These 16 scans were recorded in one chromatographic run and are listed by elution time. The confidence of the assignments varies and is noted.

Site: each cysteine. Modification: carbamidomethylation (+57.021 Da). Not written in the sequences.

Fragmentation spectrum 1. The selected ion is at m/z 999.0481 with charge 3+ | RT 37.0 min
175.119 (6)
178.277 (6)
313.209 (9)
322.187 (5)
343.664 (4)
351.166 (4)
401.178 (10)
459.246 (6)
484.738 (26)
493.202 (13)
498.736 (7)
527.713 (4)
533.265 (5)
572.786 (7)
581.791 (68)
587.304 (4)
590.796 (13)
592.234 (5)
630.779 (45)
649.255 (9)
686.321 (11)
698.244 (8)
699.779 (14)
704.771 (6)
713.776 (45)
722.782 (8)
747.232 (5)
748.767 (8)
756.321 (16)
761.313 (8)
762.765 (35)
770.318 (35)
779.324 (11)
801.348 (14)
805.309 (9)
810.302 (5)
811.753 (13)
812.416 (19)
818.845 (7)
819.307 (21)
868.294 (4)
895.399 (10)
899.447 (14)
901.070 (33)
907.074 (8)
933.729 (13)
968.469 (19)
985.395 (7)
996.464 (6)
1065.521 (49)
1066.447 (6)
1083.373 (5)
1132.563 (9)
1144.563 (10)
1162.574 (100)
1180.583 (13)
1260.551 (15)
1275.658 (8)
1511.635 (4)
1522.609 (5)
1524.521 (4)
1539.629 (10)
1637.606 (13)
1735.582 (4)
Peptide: RREEDDS(ph)DS(ph)ENELPPS(ph)SPQQHFR
Conf.: fairly high
Other contenders: RREEDDS(ph)DS(ph)ENELPPSS(ph)PQQHFR (very low)
PTMs: phosphorylation on S7, phosphorylation on S9 and phosphorylation on S16
Mass error: +0.2 ppm
Peak identities under the best match: 175.119 y1; 322.187 y2; 459.246 y3; 587.304 y4; 812.416 y6; 899.447 y7; 1066.447 y8; 1260.551 y10; 630.779 y10^2+; 313.209 b2; 686.321 b5; 343.664 b5^2+; 801.348 b6; 401.178 b6^2+; 1083.373 b8; 747.232 b11^2+; 811.753 b12^2+; 1735.582 b13; 868.294 b13^2+; 968.469 y8-H3PO4; 484.738 y8-H3PO4^2+; 1065.521 y9-H3PO4; 533.265 y9-H3PO4^2+; 1162.574 y10-H3PO4; 581.791 y10-H3PO4^2+; 1275.658 y11-H3PO4; 985.395 b8-H3PO4; 493.202 b8-H3PO4^2+; 698.244 b11-H3PO4^2+; 1524.521 b12-H3PO4; 762.765 b12-H3PO4^2+; 1637.606 b13-H3PO4; 819.307 b13-H3PO4^2+

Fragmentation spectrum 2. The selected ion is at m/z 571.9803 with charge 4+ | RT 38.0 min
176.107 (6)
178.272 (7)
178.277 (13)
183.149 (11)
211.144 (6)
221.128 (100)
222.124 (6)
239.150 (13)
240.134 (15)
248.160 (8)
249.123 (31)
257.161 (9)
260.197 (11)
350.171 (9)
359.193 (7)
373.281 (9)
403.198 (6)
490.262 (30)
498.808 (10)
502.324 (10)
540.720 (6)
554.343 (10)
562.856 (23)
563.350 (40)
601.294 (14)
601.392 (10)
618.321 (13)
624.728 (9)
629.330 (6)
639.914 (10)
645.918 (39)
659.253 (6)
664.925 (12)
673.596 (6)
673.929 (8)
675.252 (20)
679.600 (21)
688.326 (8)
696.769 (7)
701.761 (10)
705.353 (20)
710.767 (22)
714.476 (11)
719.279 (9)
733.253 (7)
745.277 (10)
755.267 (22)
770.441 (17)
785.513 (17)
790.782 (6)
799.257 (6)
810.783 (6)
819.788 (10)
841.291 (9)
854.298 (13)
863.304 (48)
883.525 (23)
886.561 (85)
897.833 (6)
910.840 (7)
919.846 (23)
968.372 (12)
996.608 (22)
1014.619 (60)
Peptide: TFTPLSECTSEECSQNQTK plus a calcium ion in place of two protons (+37.947 Da), site not determined
Conf.: fairly high
Other contenders: n/a
Peak identities: 248.160 y2; 490.262 y4; 618.321 y5; 705.353 y6; 624.728 y10^2+; 675.252 y11^2+; 755.267 y12^2+; 819.788 y13^2+; 863.304 y14^2+; 919.846 y15^2+; 968.372 y16^2+; 249.123 b2; 350.171 b3; 359.193 y3-NH3; 601.294 y5-NH3; 688.326 y6-NH3; 810.783 y13-H2O^2+; 854.298 y14-H2O^2+; 910.840 y15-H2O^2+; 629.330 b6-H2O; 221.128 a2

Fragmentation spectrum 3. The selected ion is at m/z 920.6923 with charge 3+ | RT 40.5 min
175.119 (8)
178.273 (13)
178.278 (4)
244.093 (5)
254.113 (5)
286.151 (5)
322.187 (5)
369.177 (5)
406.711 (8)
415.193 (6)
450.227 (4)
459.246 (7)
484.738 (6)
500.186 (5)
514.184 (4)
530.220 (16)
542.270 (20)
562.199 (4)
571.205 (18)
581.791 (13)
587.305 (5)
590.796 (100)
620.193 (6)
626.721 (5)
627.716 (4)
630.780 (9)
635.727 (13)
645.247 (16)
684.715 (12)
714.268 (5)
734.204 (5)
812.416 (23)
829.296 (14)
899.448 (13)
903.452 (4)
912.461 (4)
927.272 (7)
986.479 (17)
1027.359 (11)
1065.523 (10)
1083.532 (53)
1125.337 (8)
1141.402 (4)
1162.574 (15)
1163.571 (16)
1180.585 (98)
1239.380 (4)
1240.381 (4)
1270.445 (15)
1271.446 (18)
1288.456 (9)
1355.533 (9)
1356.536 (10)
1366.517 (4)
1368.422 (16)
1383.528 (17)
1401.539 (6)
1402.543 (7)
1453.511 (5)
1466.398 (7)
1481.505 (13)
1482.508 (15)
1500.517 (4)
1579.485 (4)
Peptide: REEDDS(ph)DS(ph)ENELPPSSPQQHFR with an M+1 precursor
Conf.: high
Other contenders: n/a
PTMs: phosphorylation on S6 and phosphorylation on S8
Peak identities: 175.119 y1; 322.187 y2; 459.246 y3; 587.305 y4; 812.416 y6; 406.711 y6^2+; 899.448 y7; 450.227 y7^2+; 986.479 y8; 1083.532 y9; 542.270 y9^2+; 1180.585 y10; 590.796 y10^2+; 286.151 b2; 415.193 b3; 530.220 b4; 645.247 b5; 927.272 b7; 1466.398 b11; 1579.485 b12; 484.738 y8-H2O^2+; 1065.523 y9-H2O; 1162.574 y10-H2O; 581.791 y10-H2O^2+; 714.268 b6-H3PO4; 829.296 b7-H3PO4; 1125.337 b9-H3PO4; 1239.380 b10-H3PO4; 620.193 b10-H3PO4^2+; 1368.422 b11-H3PO4; 684.715 b11-H3PO4^2+; 1481.505 b12-H3PO4; 244.093 int EN; 369.177 int PPSS; 1163.571 y10-H2O iso1; 1240.381 b10-H3PO4 iso1; 1482.508 b12-H3PO4 iso1

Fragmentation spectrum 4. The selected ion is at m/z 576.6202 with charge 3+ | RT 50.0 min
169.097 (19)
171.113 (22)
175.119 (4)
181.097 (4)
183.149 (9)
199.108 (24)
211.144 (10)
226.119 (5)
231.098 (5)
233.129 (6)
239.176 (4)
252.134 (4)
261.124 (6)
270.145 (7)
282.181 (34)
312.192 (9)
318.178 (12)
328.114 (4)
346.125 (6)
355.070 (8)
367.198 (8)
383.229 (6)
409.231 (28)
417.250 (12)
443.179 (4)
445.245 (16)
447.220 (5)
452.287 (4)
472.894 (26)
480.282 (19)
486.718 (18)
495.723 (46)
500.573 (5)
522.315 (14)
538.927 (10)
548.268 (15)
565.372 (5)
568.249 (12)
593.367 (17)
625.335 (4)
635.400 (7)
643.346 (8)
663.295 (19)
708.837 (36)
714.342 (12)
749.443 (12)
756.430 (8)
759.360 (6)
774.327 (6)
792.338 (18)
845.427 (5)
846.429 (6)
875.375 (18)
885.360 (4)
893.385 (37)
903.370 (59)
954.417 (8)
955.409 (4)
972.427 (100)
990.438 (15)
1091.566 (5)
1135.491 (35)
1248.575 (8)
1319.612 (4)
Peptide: not identified

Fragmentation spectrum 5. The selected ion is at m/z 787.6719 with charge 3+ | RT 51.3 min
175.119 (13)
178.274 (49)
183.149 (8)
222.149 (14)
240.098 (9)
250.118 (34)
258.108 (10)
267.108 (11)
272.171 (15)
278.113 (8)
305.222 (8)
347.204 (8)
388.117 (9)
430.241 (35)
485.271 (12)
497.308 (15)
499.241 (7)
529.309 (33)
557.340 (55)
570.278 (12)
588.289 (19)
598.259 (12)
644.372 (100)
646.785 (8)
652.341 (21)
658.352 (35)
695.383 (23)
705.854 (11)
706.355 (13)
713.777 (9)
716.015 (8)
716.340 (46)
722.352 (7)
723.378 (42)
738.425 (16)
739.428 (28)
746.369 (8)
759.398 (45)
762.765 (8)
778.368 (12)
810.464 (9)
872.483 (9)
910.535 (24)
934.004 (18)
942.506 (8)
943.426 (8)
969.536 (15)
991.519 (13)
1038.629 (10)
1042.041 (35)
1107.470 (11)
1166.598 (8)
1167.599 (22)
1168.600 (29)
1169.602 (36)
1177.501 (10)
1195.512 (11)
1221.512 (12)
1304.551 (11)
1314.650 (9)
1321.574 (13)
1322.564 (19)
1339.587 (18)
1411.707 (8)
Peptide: EHLHAPEEGS(ph)S(ph)GPLTEVGTPR with an M+1 precursor
Conf.: high
Other contenders: n/a
PTMs: phosphorylation on S10 and phosphorylation on S11
Peak identities: 175.119 y1; 272.171 y2; 430.241 y4; 529.309 y5; 658.352 y6; 759.398 y7; 872.483 y8; 969.536 y9; 485.271 y9^2+; 267.108 b2; 588.289 b5; 943.426 b8; 1107.470 y20-NH3^2+; 499.241 b4-H2O; 570.278 b5-H2O

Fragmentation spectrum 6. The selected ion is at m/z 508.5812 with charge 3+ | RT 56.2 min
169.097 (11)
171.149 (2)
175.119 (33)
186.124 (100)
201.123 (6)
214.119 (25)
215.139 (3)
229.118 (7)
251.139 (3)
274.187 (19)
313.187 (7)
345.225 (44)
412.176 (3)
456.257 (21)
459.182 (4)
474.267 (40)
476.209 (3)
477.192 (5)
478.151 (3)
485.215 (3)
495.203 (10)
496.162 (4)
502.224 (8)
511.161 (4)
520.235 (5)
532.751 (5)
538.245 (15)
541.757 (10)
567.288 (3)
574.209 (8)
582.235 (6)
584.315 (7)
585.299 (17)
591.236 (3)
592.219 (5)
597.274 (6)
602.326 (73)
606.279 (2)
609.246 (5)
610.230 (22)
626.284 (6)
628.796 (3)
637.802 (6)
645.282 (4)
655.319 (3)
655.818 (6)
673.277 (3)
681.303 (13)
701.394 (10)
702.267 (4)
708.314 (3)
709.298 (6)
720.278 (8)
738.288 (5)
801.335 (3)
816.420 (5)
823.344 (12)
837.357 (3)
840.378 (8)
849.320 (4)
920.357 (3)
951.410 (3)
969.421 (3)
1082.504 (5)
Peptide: NVVELEDVQEAVR + an aluminium ion in place of three protons (+23.958 Da) (site open)
Conf.: fairly high
Other contenders: n/a
Peak identities: 175.119 y1; 274.187 y2; 345.225 y3; 474.267 y4; 602.326 y5; 701.394 y6; 816.420 y7; 969.421 y8; 485.215 y8^2+; 1082.504 y9; 541.757 y9^2+; 606.279 y10^2+; 655.818 y11^2+; 214.119 b2; 313.187 b3; 708.314 b6; 823.344 b7; 456.257 y4-H2O; 584.315 y5-H2O; 585.299 y5-NH3; 951.410 y8-H2O; 476.209 y8-H2O^2+; 532.751 y9-H2O^2+; 597.274 y10-H2O^2+; 186.124 a2; 201.123 int VE-CO; 229.118 int VE; 495.203 int VELE(al); 496.162 int E(al)DVQ; 511.161 int ELE(al)D

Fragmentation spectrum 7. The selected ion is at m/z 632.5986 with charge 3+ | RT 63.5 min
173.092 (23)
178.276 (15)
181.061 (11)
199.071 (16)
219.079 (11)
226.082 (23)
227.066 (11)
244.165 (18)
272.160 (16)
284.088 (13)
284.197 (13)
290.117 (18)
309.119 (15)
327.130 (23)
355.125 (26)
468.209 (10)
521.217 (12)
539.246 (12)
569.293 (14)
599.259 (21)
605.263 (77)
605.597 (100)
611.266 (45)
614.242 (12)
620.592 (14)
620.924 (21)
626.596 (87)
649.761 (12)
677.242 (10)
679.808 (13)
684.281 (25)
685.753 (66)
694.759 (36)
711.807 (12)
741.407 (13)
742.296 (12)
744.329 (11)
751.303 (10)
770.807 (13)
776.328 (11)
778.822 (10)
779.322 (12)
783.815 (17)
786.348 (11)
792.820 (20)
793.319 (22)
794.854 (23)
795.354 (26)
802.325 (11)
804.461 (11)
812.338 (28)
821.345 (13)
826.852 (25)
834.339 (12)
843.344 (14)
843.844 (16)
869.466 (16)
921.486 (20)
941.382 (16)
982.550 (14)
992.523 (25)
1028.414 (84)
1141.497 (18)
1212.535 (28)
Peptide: ENTELNCFQVDLTM(ox)K with a calcium ion in place of two protons (+37.947 Da); the site is not settled
Conf.: low
Other contenders: n/a
Peak identities: 711.807 y11^2+; 776.328 y12^2+; 826.852 y13^2+; 679.808 y11-CH4SO^2+; 744.329 y12-CH4SO^2+; 794.854 y13-CH4SO^2+; 226.082 b2-H2O; 227.066 b2-NH3; 327.130 b3-H2O; 684.281 b6-NH3; 843.344 b7-H2O; 611.266 parent-CH4SO^3+; 626.596 parent-H2O^3+; 795.354 y13-CH4SO^2+ iso1

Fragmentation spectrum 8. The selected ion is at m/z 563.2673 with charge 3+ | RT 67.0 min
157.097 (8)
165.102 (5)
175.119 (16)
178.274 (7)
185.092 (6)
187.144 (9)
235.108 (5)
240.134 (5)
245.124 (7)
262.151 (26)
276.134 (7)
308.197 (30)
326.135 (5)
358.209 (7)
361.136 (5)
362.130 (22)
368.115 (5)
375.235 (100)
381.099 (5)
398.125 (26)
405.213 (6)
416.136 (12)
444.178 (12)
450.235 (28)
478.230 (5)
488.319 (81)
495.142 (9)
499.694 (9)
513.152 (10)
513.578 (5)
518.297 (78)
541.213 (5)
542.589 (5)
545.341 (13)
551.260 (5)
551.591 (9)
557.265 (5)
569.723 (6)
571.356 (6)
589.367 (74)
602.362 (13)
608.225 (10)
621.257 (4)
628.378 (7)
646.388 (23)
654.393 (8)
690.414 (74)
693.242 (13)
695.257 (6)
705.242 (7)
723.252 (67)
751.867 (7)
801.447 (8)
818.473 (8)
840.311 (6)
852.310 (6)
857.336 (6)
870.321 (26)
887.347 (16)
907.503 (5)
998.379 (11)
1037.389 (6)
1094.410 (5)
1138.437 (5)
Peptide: SPGDNIDFQTTILSR + an aluminium ion in place of three protons (+23.958 Da) (site open)
Conf.: fairly high
Other contenders: n/a
Peak identities: 175.119 y1; 262.151 y2; 375.235 y3; 488.319 y4; 589.367 y5; 690.414 y6; 818.473 y7; 185.092 b2; 381.099 b4; 495.142 b5; 608.225 b6; 723.252 b7; 870.321 b8; 998.379 b9; 245.124 y2-NH3; 358.209 y3-NH3; 571.356 y5-H2O; 801.447 y7-NH3; 705.242 b7-H2O; 852.310 b8-H2O; 157.097 a2; 695.257 a7; 557.265 parent-H2O^3+; 276.134 int FQ; 478.230 int FQTT

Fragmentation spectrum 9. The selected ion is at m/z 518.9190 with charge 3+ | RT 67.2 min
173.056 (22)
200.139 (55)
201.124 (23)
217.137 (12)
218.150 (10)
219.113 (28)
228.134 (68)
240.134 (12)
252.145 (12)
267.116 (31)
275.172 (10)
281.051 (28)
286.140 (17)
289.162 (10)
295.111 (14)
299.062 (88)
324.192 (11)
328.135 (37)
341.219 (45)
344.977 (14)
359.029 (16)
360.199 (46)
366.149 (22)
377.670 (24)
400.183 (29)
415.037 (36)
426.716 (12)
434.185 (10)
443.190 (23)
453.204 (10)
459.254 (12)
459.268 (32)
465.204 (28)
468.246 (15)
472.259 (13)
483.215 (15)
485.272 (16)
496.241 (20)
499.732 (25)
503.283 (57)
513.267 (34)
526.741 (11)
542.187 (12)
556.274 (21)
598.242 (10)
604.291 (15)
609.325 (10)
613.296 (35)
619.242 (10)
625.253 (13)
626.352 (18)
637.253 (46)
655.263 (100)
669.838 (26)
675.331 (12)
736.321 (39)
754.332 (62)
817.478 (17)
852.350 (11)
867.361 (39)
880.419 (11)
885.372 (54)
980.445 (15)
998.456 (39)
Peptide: no confident match

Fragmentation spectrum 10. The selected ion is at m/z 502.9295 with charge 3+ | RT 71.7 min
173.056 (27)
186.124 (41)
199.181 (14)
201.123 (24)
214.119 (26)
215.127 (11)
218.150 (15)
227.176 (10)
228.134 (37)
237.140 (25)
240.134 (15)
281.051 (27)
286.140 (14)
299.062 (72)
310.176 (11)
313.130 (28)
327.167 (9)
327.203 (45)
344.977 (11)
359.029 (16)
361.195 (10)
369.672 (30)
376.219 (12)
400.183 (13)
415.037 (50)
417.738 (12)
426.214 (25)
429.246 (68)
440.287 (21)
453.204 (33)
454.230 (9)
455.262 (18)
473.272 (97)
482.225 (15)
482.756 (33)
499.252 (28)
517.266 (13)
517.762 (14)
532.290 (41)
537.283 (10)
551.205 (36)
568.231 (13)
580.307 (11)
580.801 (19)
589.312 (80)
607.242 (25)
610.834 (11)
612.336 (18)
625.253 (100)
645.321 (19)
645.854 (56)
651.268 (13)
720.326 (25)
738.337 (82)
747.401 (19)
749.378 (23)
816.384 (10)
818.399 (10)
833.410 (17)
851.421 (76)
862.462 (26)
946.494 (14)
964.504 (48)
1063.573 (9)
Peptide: unidentified

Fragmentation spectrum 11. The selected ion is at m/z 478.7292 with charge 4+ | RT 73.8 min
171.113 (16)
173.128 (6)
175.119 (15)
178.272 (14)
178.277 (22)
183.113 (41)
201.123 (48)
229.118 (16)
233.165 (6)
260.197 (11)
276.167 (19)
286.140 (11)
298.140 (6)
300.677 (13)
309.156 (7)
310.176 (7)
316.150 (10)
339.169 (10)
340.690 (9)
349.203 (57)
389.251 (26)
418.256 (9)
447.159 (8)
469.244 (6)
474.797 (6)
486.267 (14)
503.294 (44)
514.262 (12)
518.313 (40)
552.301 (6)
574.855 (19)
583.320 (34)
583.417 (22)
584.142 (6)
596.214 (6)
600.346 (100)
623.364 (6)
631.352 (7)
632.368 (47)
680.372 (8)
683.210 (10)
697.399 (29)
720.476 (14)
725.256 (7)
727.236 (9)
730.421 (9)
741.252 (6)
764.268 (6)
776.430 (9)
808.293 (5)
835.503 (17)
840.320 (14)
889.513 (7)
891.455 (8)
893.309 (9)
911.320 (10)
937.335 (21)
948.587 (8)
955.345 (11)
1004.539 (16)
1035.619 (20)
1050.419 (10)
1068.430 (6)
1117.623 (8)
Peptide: EVVEDETELFPPNLTR plus an aluminium ion in place of three protons (+23.958 Da), site not determined
Conf.: fairly high
Other contenders: n/a
Peak identities: 175.119 y1; 276.167 y2; 389.251 y3; 503.294 y4; 600.346 y5; 300.677 y5^2+; 697.399 y6; 349.203 y6^2+; 229.118 b2; 596.214 b5; 725.256 b6; 955.345 b8; 1068.430 b9; 486.267 y4-NH3; 583.320 y5-NH3; 680.372 y6-NH3; 340.690 y6-NH3^2+; 310.176 b3-H2O; 808.293 b7-H2O; 937.335 b8-H2O; 1050.419 b9-H2O; 201.123 a2; 309.156 int PPN

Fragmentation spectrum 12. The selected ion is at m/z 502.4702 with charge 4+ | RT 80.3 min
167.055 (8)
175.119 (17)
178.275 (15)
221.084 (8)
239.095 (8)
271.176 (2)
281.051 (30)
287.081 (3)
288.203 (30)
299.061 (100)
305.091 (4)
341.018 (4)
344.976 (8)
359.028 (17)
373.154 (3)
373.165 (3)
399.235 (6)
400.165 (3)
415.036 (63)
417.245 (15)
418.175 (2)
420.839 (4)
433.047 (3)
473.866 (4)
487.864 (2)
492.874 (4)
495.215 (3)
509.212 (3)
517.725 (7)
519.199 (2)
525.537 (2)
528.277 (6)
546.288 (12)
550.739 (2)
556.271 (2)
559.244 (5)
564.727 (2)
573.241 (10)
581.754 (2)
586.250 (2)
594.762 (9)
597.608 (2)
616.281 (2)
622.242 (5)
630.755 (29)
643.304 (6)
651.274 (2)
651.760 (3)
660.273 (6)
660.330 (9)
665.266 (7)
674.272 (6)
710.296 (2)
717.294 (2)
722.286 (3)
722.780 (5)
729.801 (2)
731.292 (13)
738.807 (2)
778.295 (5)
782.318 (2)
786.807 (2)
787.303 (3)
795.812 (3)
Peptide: CGSILGPFFQDSNEEIR with a calcium ion in place of two protons (+37.947 Da) (unlocalised)
Conf.: fairly high
Other contenders: n/a
Peak identities: 175.119 y1; 288.203 y2; 417.245 y3; 546.288 y4; 660.330 y5; 710.296 y11^2+; 738.807 y12^2+; 305.091 b3; 418.175 b4; 271.176 y2-NH3; 399.235 y3-H2O; 528.277 y4-H2O; 643.304 y5-NH3; 729.801 y12-H2O^2+; 287.081 b3-H2O; 400.165 b4-H2O

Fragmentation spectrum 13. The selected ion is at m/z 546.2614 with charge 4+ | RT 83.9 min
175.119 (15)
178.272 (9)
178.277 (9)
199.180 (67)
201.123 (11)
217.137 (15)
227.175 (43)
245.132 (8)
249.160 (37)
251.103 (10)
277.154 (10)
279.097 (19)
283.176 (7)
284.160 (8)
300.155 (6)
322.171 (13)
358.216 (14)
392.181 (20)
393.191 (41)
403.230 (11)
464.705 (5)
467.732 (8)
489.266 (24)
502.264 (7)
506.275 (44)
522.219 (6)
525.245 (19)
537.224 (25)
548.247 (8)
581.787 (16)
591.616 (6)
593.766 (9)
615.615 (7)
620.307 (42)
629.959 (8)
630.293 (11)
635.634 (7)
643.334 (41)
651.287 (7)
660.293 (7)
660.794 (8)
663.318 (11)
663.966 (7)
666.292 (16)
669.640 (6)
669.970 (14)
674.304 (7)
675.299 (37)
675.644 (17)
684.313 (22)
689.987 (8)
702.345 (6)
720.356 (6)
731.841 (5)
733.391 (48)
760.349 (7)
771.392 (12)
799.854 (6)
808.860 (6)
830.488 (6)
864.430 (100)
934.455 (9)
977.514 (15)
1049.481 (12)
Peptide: IYDLNTIYIDYQHLSMR with an aluminium ion in place of three protons (+23.958 Da) (unlocalised)
Conf.: fairly high
Other contenders: n/a
Peak identities: 175.119 y1; 393.191 y3; 506.275 y4; 643.334 y5; 322.171 y5^2+; 771.392 y6; 934.455 y7; 467.732 y7^2+; 537.224 y8^2+; 593.766 y9^2+; 675.299 y10^2+; 731.841 y11^2+; 277.154 b2; 392.181 b3; 720.356 b6; 666.292 y10-H2O^2+; 702.345 b6-H2O; 249.160 a2

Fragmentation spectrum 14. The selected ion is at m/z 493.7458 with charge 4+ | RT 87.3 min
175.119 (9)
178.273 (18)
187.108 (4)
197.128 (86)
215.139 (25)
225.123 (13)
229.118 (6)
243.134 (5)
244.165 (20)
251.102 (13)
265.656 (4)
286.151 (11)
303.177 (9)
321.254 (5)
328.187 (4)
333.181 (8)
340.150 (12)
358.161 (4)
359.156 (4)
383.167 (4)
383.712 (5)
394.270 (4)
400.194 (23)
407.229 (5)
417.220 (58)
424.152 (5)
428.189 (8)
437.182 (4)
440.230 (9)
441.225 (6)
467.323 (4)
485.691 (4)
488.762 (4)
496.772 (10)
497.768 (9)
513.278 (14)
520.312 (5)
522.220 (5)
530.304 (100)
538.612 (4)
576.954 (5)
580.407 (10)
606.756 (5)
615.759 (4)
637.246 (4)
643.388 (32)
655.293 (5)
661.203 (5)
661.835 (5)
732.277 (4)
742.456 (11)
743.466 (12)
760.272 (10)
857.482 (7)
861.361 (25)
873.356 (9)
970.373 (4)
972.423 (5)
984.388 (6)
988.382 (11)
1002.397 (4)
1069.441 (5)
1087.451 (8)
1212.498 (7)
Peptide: EIDYKDDVLDVILNQR, carrying an aluminium ion in place of three protons (+23.958 Da) at an undetermined site
Conf.: fairly high
Other contenders: n/a
Peak identities: 175.119 y1; 303.177 y2; 417.220 y3; 530.304 y4; 265.656 y4^2+; 643.388 y5; 742.456 y6; 857.482 y7; 243.134 b2; 358.161 b3; 1002.397 b8; 615.759 b10^2+; 286.151 y2-NH3; 400.194 y3-NH3; 513.278 y4-NH3; 225.123 b2-H2O; 340.150 b3-H2O; 984.388 b8-H2O; 1212.498 b10-H2O; 606.756 b10-H2O^2+; 215.139 a2; 229.118 int ID; 328.187 int VLD; 522.220 int DYKD

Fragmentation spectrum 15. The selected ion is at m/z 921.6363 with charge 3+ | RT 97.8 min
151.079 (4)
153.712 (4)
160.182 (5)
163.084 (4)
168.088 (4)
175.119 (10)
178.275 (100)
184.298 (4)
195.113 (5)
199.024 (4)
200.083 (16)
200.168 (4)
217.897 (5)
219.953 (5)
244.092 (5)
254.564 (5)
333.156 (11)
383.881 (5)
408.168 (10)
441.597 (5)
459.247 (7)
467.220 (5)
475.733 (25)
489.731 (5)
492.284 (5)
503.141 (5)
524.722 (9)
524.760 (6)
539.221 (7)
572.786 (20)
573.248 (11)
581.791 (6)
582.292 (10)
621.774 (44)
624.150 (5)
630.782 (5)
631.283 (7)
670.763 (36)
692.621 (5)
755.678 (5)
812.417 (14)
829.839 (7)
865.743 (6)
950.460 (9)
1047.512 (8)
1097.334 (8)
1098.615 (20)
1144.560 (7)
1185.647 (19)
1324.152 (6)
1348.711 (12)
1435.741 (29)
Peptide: EEDDS(ph)DS(ph)ENELPPS(ph)S(ph)PQQHFR
Conf.: medium
Other contenders: n/a
Peak identities: 175.119 y1; 459.247 y3; 812.417 y6; 670.763 y10^2+; 524.722 y8-H3PO4^2+; 573.248 y9-H3PO4^2+; 621.774 y10-H3PO4^2+

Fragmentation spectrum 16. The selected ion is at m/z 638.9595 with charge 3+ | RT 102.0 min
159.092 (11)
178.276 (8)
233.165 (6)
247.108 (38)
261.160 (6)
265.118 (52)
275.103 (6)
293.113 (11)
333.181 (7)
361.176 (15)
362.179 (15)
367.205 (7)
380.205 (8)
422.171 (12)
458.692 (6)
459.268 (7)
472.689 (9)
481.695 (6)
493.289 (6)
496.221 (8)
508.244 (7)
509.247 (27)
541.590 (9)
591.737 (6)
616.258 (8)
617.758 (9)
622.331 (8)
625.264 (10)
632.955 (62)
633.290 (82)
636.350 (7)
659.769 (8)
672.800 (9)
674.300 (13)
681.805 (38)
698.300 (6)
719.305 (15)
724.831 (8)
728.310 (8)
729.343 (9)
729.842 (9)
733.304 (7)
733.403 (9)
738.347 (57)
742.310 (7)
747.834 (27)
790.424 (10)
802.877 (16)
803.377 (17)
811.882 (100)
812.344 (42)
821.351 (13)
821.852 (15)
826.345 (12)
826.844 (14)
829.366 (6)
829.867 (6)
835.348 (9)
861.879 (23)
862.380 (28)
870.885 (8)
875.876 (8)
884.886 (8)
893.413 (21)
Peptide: EYFLLEEYGPGFWVK, carrying a calcium ion in place of two protons (+37.947 Da) at an undetermined site
Conf.: fairly high
Other contenders: n/a
Peak identities: 636.350 y5; 733.403 y6; 367.205 y6^2+; 790.424 y7; 625.264 y10^2+; 681.805 y11^2+; 738.347 y12^2+; 811.882 y13^2+; 541.590 y13^3+; 893.413 y14^2+; 293.113 b2; 616.258 y10-H2O^2+; 672.800 y11-H2O^2+; 729.343 y12-H2O^2+; 802.877 y13-H2O^2+; 275.103 b2-H2O; 422.171 b3-H2O; 265.118 a2; 632.955 parent-H2O^3+; 633.290 parent-NH3^3+; 233.165 int FL-CO; 261.160 int FL; 159.092 imm(W); 729.842 y12-H2O^2+ iso1; 803.377 y13-H2O^2+ iso1

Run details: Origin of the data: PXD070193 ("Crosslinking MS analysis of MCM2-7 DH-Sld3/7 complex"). Sample species: Saccharomyces cerevisiae. Sample conditions: run type: fraction series; material: purified MCM2-7 double hexamer-Sld3/Sld7 protein complex; treatment: BS3 crosslinking; dose: 5 mM BS3; extract: tryptic peptides, size exclusion enriched crosslinked peptides; fraction: SEC fraction 10. The protein sample was treated with trypsin for digestion. The peptides were measured on Orbitrap Fusion Lumos.